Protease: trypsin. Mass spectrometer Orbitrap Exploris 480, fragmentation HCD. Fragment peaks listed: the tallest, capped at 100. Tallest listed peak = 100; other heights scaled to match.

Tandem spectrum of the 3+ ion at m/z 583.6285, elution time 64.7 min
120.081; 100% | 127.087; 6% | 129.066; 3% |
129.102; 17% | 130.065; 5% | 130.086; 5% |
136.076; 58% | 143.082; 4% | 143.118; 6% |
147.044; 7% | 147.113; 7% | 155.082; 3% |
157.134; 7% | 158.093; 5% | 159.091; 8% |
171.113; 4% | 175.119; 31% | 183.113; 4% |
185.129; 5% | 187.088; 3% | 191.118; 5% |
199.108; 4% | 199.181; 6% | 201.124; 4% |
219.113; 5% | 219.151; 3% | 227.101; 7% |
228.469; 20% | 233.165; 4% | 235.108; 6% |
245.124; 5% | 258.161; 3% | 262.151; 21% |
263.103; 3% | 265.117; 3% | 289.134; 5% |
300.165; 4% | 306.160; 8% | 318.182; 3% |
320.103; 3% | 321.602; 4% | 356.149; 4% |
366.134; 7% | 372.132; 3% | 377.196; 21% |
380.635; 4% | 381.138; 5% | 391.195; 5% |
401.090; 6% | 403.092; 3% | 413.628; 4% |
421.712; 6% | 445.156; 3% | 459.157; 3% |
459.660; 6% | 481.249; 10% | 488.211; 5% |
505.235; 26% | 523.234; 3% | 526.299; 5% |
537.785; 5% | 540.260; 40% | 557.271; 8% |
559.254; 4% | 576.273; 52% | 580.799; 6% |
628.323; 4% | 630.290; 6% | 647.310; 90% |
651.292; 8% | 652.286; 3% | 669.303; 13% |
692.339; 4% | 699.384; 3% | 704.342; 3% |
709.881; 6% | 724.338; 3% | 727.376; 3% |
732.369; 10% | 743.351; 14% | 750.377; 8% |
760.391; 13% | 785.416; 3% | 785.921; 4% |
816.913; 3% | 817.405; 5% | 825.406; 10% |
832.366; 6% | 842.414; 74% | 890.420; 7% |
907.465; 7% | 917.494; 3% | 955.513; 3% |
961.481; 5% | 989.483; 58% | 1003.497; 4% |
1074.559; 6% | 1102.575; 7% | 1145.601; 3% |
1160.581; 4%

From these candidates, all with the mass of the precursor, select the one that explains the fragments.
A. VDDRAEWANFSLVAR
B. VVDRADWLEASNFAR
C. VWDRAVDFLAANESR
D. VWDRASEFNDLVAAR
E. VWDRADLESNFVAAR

C, peptide VWDRAVDFLAANESR. b and y ion matches: 3 for A, 6 for B, 15 for C, 4 for D and 5 for E.

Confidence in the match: firm
Annotated peaks:
y(1): 175.12
y(2): 262.15
y(3): 391.20
y(4): 505.24
y(5): 576.27
y(6): 647.31
y(7): 760.39
y(8): 907.47
y(13)^2+: 732.37
y(14)^2+: 825.41
b(5): 628.32
b(7): 842.41
b(7)^2+: 421.71
b(8): 989.48
b(9): 1102.58
y(1)-NH3: 158.09
y(2)-NH3: 245.12
y(4)-NH3: 488.21
y(5)-NH3: 559.25
y(6)-NH3: 630.29
b(4)-NH3: 540.26
a(2): 258.16
int AA: 143.08
int AV-CO: 143.12
int LA-CO: 157.13
int AV: 171.11
int LA: 185.13
int DF-CO: 235.11
int DF: 263.10
immonium F: 120.08
immonium W: 159.09